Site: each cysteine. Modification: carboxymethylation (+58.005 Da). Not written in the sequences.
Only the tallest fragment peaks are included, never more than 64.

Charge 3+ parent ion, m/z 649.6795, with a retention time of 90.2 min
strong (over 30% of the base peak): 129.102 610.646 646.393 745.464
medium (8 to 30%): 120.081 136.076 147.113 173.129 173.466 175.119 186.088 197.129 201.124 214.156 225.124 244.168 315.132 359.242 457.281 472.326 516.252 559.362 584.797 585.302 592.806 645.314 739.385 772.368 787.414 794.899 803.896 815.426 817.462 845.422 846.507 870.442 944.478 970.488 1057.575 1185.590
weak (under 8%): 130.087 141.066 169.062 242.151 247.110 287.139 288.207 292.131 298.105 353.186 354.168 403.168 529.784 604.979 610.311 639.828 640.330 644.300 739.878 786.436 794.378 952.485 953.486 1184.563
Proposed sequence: ANEPVKTETMTVSSLAIR
Confidence: confident, 99%
Competing matches: none close
Modified residues: none
Monoisotopic mass: 1946.0143 Da
Error: +1.2 ppm
Explained intensity: 39%
Protein: Isoform 4 of Band 4.1-like protein 1 (EPB41L1, Q9H4G0-4)
Protein's organism: Homo sapiens
Observed mass: 1946.017 Da
Order not shown by the fragments: A1-N2, P4-T9
Marked peaks: 169.062 = b2-NH3; 175.119 = y1; 186.088 = b2; 287.139 = a3; 288.207 = y2; 298.105 = b3-NH3; 315.132 = b3; 359.242 = y3; 472.326 = y4; 559.362 = y5; 646.393 = y6; 745.464 = y7; 794.899 = b15 2+; 846.507 = y8; 952.485 = b9-H2O; 953.486 = b9-H2O isotope; 970.488 = b9; 1184.563 = b11-H2O

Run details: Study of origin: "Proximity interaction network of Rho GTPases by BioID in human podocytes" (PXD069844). The sample under study is from Homo sapiens. Sample details: material: immortalized podocytes, streptavidin pulldown; treatment: BioID bait Rac1; genotype: wild type. Digestion: trypsin. Instrument: Orbitrap Fusion.